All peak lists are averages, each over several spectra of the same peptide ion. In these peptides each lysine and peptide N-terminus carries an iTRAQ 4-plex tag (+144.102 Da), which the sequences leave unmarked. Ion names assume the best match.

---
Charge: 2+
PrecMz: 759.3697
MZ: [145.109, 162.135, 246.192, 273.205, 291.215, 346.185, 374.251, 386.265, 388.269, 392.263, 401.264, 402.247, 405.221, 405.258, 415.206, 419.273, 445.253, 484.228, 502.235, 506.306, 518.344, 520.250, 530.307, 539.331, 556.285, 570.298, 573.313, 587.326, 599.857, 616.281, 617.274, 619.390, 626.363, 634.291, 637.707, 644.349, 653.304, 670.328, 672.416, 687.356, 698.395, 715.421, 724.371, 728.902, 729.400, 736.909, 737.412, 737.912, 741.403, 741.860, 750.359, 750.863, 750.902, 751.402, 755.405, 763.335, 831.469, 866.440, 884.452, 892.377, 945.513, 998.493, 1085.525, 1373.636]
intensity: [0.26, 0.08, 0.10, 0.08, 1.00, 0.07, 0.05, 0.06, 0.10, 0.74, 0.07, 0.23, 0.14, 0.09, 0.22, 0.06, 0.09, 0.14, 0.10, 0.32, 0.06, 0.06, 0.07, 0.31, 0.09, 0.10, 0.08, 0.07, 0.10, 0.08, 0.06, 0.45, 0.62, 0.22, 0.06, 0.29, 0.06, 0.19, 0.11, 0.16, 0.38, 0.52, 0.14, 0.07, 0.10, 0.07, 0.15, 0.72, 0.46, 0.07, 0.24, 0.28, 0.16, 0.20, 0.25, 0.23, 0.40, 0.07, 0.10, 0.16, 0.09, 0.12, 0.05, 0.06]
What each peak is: {"y(1)": 291.22, "y(2)": 392.26, "y(3)": 539.33, "y(4)": 626.36, "y(5)": 755.41, "y(6)": 884.45, "y(7)": 998.49, "y(8)": 1085.53, "b(2)": 346.19, "b(4)": 520.25, "b(5)": 634.29, "b(6)": 763.34, "b(7)": 892.38, "y(1)-H2O": 273.21, "y(2)-H2O": 374.25, "y(6)-H2O": 866.44, "b(3)-H2O": 415.21, "b(4)-H2O": 502.24, "b(5)-H2O": 616.28, "a(3)": 405.22, "p-H2O++": 750.36, "p-NH3++": 750.86, "whole tag": 145.11, "b(5)-H2O M+1": 617.27}
Rank 1: SNSSNEESFTK
Chance of being right: 99%
PTMs: only the fixed ones; Monoisotopic mass: 1516.7249 Da; Matched intensity: 45%; Cleavages seen: 9 of 10

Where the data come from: This one is from Plasmodium falciparum. Acquired with HCD fragmentation.